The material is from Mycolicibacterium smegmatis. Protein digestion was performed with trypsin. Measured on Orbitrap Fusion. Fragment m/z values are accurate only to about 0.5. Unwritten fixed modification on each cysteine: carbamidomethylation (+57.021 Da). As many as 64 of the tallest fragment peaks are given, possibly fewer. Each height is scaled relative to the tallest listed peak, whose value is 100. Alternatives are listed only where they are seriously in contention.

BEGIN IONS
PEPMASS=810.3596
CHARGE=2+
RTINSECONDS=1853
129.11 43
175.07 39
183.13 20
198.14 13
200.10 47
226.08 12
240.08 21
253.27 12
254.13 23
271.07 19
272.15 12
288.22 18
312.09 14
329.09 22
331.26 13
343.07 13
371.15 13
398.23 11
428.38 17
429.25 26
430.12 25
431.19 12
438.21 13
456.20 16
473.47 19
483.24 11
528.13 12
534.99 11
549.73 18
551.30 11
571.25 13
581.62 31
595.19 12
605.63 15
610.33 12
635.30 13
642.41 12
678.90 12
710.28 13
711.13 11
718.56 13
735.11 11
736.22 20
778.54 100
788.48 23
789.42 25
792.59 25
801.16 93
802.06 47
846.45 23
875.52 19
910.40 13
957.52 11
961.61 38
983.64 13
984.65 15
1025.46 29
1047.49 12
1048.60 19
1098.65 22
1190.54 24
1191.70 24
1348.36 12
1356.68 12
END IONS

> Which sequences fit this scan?
1) AQEEHDQFAEM[Oxidation]LR (0.99)

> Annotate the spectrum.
{"175.07": "y1", "288.22": "y2", "635.30": "y5", "910.40": "y7", "1025.46": "y8", "581.62": "y9 2+", "200.10": "b2", "329.09": "b3", "595.19": "b5", "710.28": "b6", "271.07": "y2-NH3", "183.13": "b2-NH3", "312.09": "b3-NH3", "801.16": "precursor-H2O 2+"}

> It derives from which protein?
Arginine deiminase (arcA, I7GE59), residues 49 to 61.

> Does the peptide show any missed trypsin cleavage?
Missed sites: 0.

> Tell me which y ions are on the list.
y1, y2, y5, y7, y8 and y9.